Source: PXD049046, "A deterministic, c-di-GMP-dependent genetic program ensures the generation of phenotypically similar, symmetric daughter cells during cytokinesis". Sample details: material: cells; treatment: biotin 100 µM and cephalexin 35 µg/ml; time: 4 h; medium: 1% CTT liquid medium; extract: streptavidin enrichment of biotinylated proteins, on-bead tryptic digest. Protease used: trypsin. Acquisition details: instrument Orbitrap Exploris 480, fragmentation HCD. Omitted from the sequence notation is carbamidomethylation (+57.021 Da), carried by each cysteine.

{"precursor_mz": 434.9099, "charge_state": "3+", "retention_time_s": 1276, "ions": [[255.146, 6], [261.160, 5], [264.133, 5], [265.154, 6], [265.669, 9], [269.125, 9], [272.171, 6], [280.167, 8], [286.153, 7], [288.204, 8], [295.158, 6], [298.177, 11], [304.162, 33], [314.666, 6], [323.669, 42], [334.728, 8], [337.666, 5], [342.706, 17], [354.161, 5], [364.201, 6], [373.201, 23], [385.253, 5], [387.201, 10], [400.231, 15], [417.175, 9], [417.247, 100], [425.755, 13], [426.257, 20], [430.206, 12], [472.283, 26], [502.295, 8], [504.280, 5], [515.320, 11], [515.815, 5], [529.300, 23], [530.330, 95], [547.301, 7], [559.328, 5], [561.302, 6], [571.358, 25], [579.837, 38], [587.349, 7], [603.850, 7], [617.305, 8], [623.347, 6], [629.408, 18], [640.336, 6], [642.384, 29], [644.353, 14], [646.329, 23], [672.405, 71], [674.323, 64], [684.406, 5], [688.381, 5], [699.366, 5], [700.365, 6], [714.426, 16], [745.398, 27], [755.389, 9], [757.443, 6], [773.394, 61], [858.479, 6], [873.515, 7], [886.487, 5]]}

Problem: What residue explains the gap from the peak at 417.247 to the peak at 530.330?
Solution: The residue matching the gap of 113.083 is leucine or isoleucine (L/I), residue mass 113.084.

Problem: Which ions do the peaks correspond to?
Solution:
  264.13 b(5)²⁺
  265.67 y(4)²⁺
  286.15 y(2)-H2O
  304.16 y(2)
  337.67 b(6)²⁺
  387.20 b(7)²⁺
  417.25 y(3)
  430.21 b(4)
  515.32 y(8)²⁺
  530.33 y(4)
  579.84 y(9)²⁺
  623.35 y(10)²⁺
  646.33 a(6)
  674.32 b(6)
  745.40 a(7)
  755.39 b(7)-H2O
  773.39 b(7)
  858.48 a(8)
  873.52 y(7)
  886.49 b(8)

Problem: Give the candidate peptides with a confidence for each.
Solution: GSERPFVIIER
Estimated probability: 99%